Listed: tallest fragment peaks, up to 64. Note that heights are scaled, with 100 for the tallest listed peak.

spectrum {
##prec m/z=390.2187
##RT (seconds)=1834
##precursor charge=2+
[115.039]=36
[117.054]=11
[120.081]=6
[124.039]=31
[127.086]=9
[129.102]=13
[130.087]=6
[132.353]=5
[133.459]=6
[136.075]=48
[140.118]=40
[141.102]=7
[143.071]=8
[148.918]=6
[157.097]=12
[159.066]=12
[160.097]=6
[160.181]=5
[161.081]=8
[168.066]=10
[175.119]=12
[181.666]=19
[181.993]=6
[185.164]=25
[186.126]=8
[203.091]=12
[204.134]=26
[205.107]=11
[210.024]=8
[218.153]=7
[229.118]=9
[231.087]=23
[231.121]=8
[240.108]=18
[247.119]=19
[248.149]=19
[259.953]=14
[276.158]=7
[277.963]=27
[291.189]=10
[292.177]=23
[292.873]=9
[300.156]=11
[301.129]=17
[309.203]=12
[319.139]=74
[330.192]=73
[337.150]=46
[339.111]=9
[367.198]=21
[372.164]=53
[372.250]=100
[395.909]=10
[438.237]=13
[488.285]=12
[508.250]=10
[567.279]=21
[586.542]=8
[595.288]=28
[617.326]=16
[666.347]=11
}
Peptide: IVEAYGK
Certainty: strong
Mods: none
Formula: C36H58N8O11
Theoretical neutral mass: 778.4225 Da
Intensity explained: 16%
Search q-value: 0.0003
Source protein: VWA domain-containing protein (Rv2425c, P71923)
Residues: 142-148
Measured neutral mass: 778.423 Da
Fragment annotation:
imm Y	136.075
y2	204.134
a2	185.164
y5	567.279
y3	367.198
y4	438.237
y1-H2O	129.102
y6	666.347
y1-NH3	130.087

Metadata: The analysed material came from Mycobacterium tuberculosis H37Rv. For digestion, trypsin was used. Measurements were performed with Orbitrap Eclipse as the instrument.